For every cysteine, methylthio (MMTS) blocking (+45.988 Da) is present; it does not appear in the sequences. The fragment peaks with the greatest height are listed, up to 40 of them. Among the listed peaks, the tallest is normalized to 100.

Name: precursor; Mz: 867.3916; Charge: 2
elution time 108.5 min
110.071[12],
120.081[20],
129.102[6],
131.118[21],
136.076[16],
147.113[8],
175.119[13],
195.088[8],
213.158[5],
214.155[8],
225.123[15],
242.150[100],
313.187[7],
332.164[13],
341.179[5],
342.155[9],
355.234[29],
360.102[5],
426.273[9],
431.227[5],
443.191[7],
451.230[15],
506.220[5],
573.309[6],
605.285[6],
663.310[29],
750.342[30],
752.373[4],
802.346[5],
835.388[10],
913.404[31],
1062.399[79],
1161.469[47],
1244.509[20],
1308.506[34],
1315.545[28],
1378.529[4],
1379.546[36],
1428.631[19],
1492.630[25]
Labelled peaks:
imm. F: 120.08
imm. Y: 136.08
y1: 175.12
a2: 214.16
b2-NH3: 225.12
b2: 242.15
int. QLA: 313.19
int. LAM(ox): 332.16
b3: 355.23
b4: 426.27
y3: 451.23
b5: 573.31
y5: 663.31
y6: 750.34
parent-CH4SO++: 835.39
y7: 913.40
y8: 1062.40
y9: 1161.47
y10-CH4SO: 1244.51
y10: 1308.51
y11-CH4SO: 1315.55
y11: 1379.55
y12-CH4SO: 1428.63
y12: 1492.63
Best hit: LQLAM(ox)VCYSPDFER, 99%
Molecular formula: C75H116N18O23S3
Calculated monoisotopic mass: 1732.7623 Da
Error: +3.7 ppm
Backbone bonds with an ion: 10 of 13
Neutral mass: 1732.769 Da
Residues whose order the peaks leave open: L1-Q2, P10-D11, F12-E13

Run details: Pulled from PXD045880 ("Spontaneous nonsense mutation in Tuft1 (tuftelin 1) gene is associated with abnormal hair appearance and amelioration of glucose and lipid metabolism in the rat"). Taxonomy: Rattus norvegicus. Experimental condition: strain: BXH6 recombinant inbred; material: liver; genotype: wild type. enzyme=trypsin. MS/MS on Orbitrap Exploris 480, fragmentation by HCD.